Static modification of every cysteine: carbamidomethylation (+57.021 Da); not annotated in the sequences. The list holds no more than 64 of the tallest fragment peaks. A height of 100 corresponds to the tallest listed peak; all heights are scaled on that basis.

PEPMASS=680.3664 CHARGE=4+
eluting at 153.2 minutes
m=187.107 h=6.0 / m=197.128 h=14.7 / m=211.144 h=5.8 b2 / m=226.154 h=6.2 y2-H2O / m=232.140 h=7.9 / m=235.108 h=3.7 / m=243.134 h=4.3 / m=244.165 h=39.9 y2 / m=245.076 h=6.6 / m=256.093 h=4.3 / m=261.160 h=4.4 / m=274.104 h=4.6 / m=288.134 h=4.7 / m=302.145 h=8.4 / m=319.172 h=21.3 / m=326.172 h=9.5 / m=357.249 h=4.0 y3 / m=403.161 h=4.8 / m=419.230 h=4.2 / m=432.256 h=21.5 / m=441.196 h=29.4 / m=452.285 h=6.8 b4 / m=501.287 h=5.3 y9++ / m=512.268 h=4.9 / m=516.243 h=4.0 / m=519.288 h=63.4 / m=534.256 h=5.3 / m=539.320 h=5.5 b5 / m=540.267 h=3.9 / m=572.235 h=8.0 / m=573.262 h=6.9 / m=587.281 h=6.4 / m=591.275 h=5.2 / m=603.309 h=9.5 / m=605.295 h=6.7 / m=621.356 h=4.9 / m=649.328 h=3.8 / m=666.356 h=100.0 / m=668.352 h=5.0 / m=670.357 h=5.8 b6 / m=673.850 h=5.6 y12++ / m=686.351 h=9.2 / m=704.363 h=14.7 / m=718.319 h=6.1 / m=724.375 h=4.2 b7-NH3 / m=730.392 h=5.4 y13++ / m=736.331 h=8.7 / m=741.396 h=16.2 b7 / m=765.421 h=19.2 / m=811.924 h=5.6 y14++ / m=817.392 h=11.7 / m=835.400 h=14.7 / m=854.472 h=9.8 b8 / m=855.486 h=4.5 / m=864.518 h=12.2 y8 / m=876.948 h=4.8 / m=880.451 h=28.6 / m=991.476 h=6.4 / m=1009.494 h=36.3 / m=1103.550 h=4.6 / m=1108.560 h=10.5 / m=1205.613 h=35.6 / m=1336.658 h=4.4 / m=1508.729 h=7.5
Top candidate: PLIQSMAIIEYLDETHPEPALLPK (very high)
Modifications: none
Formula: C125H200N28O37S
Precursor mass error: +0.6 ppm
Backbone bonds with an ion: 13 of 23
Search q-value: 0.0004
Protein: Maleylacetoacetate isomerase (maiA, Q1LRR0)
Organism: Cupriavidus metallidurans
Measured neutral mass: 2717.436 Da

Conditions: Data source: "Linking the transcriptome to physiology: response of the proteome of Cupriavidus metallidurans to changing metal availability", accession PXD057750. Organism(s): Cupriavidus metallidurans CH34. The sample: medium: Tris-buffered mineral salt medium with sodium gluconate. Protease for the digest: trypsin. Mass spectrometer: Orbitrap Exploris 480. Fragmentation method: HCD.